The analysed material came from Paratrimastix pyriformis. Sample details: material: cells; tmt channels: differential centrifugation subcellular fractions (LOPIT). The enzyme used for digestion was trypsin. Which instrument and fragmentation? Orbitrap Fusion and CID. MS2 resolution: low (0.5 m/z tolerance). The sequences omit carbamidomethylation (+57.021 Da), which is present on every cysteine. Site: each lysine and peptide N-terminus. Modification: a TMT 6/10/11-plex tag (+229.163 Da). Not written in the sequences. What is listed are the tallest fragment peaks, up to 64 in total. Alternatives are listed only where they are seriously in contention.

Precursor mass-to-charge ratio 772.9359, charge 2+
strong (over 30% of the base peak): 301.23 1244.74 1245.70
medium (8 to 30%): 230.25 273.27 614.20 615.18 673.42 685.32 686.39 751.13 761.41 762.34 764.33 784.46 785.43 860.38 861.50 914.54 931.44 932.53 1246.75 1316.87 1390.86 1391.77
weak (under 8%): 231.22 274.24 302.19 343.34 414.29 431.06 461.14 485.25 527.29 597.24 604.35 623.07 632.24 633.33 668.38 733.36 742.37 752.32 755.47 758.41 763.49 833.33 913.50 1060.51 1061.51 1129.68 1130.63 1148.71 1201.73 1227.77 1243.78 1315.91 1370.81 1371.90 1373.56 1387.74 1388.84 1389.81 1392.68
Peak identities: [(273.27, "a1"), (301.23, "b1"), (485.25, "b3"), (597.24, "y6-NH3"), (604.35, "a4"), (614.20, "y6 or b4-H2O"), (623.07, "y12²⁺"), (632.24, "b4"), (633.33, "b4 13C"), (668.38, "y7-NH3"), (685.32, "y7"), (733.36, "a5"), (761.41, "b5"), (784.46, "y8"), (860.38, "b6"), (931.44, "b7"), (1060.51, "y10"), (1130.63, "y11-NH3"), (1244.74, "y12"), (1370.81, "b12")]
Call: APSFEVAPTLGAR
Confidence in the match: very strong, 99%
Next best: none close
Modifications: only the fixed ones
Elemental formula: C67[13C]4H114N17[15N]O20
Theoretical neutral mass: 1543.8561 Da
Error: +0.7 ppm
Explained intensity: 32%
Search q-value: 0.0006
Species: Paratrimastix pyriformis
Precursor neutral mass: 1543.857 Da
Residues whose order the peaks leave open: P2-S3, P8-A12